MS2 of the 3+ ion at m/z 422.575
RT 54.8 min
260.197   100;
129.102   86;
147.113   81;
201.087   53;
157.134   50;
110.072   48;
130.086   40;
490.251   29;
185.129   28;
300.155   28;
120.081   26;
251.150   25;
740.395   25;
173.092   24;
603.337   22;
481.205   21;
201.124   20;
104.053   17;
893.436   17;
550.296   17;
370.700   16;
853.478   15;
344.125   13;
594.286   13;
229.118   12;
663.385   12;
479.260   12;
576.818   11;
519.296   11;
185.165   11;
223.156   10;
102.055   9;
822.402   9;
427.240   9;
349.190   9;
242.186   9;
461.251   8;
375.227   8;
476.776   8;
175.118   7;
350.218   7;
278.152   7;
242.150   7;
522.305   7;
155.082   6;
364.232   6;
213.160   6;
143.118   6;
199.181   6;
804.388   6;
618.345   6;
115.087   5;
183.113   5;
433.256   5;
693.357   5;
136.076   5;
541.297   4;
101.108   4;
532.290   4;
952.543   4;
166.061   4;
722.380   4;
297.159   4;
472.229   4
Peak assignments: 147.113: y(1)+ +K | 260.197: y(2)+ +L | 375.227: y(3)+ +D | 490.251: y(4)+ +N[Deamidated] | 603.337: y(5)+ +I | 740.395: y(6)+ +H | 370.700: y(6)++ | 853.478: y(7)+ +L | 427.240: y(7)++ | 952.543: y(8)+ +V | 476.776: y(8)++ | 541.297: y(9)++ +E | 576.818: y(10)++ +A | 185.129: b(2)+ +IA | 663.385: b(6)+ | 129.102: y(1)-H2O+ | 130.086: y(1)-NH3+ | 242.186: y(2)-H2O+ | 722.380: y(6)-H2O+ | 532.290: y(9)-H2O++ | 157.134: a(2)+ | 173.092: AE-CO internal | 185.165: VL-CO internal | 201.087: AE internal | 201.124: EV-CO internal | 213.160: VL internal | 223.156: LH-CO internal | 229.118: EV internal | 251.150: LH internal | 300.155: AEV internal | 350.218: VLH internal | 364.232: LHI internal | 479.260: EVLH internal | 481.205: HIN[Deamidated]D internal | 101.108: immonium K | 102.055: immonium E | 110.072: immonium H
Sequence: IAEVLHIN[Deamidated]DLK
How sure: 0.99
Elemental formula: C57H96N14O18; Monoisotopic mass: 1264.7027 Da; Explained intensity: 79%; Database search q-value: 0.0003; Precursor neutral mass: 1264.703 Da

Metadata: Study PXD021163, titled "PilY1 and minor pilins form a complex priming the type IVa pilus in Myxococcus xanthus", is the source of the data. The material is from Myxococcus xanthus DK 1622. The enzyme used for digestion was trypsin. Note that the instrument was Q Exactive.